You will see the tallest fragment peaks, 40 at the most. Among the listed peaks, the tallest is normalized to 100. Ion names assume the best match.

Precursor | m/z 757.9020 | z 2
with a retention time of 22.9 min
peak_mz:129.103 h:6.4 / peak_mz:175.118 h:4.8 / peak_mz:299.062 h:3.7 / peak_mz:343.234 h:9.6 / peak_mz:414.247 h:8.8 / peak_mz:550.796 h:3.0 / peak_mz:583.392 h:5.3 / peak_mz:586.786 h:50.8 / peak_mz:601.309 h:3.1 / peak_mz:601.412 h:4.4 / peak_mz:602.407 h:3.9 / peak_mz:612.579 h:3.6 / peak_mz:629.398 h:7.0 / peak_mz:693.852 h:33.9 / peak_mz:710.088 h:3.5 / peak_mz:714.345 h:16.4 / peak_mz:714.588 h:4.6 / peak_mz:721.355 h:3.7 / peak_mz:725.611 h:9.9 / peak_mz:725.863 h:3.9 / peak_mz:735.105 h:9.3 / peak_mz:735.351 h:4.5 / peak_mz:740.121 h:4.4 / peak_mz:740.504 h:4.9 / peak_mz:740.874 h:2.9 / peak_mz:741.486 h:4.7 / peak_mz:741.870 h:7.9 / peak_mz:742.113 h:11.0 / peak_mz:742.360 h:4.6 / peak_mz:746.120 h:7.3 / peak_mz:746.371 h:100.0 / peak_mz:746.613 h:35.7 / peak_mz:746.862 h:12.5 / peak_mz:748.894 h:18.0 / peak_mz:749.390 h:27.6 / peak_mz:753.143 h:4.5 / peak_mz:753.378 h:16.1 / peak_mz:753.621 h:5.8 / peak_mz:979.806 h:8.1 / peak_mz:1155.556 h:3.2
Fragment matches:
- y(3) +PVK, 343.234
- y(7)(2+), 414.247
- b(11)(2+), 586.786
- y(1)-H2O, 129.103
- b(11)-NH3, 1155.556
- p-H2O(2+), 748.894
- p-NH3(2+), 749.390
Possible identities:
1) AASLTEDRGRDPVK 60%
Measured neutral mass: 1513.789 Da

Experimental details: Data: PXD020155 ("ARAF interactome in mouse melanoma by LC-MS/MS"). Sample species: Mus musculus. Recorded for this sample: strain: NRAS-mutated mouse melanoma cells; material: cultured melanoma cells; medium: HAM F-12 with 10% fetal bovine serum; extract: anti-ARAF immunoprecipitation, on-bead tryptic digest. Enzyme: trypsin. Fragment spectra were generated by HCD and measured on Q Exactive HF-X.